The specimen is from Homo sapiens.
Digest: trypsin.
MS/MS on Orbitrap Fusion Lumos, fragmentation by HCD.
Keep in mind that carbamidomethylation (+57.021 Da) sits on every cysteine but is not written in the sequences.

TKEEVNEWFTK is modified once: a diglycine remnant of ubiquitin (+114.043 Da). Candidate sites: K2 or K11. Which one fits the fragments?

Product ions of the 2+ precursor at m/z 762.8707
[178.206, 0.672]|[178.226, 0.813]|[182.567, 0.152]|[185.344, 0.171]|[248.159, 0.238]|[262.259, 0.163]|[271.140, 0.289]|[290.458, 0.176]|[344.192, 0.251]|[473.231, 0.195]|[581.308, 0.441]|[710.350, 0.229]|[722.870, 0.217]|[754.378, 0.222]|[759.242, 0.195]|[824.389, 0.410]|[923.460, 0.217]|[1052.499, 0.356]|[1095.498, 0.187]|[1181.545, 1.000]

K2 is the site: TK(gg)EEVNEWFTK. The ion evidence from y4 at 581.308, y8 at 1052.499 and y9 at 1181.545 matches a modified K2 and not a modification on K11.

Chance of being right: 99%
Assigned peaks:
- y9, 1181.545
- y4, 581.308
- y6, 824.389
- y8, 1052.499
- b2, 344.192
- y2, 248.159
- y5, 710.350
- y7, 923.460
- b3, 473.231